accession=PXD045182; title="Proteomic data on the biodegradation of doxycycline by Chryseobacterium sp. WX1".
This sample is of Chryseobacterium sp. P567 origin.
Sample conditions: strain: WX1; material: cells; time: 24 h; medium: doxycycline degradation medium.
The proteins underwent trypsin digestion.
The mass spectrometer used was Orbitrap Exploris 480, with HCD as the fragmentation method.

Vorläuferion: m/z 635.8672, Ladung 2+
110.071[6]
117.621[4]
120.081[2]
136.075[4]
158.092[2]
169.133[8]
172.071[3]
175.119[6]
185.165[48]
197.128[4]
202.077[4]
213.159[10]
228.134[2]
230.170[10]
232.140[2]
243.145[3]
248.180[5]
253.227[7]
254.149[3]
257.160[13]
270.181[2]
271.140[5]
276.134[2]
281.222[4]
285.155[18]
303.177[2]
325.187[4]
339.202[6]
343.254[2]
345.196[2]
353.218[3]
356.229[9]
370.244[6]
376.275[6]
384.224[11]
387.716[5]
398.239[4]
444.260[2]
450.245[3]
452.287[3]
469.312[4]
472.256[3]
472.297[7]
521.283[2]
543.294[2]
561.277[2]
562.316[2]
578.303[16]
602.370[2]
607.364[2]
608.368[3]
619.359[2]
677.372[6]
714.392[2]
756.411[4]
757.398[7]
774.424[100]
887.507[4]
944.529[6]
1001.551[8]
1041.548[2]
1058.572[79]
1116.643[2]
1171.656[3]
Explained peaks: y1 +R 175.119, y2 +G 232.140, y3 +A 303.177, y4 +F 450.245, y5 +A 521.283, y6 +G 578.303, y7 +V 677.372, y8 +P 774.424, y8^2 387.716, y9 +L 887.507, y9^2 444.260, y10 +G 944.529, y11 +G 1001.551, y12 +G 1058.572, y13 +I 1171.656, b2 +VI 213.159, b3 +G 270.181, b5 +GG 384.224, y1-17 158.092, y6-17 561.277, y8-17 757.398, y12-17 1041.548, a2 185.165, a5 356.229, int(PV-28) 169.133, int(GGG) 172.071, int(PV) 197.128, int(IGG) 228.134, int(PVG) 254.149, int(GAF) 276.134, int(IGGG) 285.155, int(GGLP) 325.187, int(PVGAF) 472.256, int(PVGAFA) 543.294, imm. F 120.081
Matches:
1) VIGGGLPVGAFAGR | 0.99
Mods: none
Precursor error: +0.4 ppm
Share of listed intensity explained: 76%
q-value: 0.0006
Order not shown by the fragments: none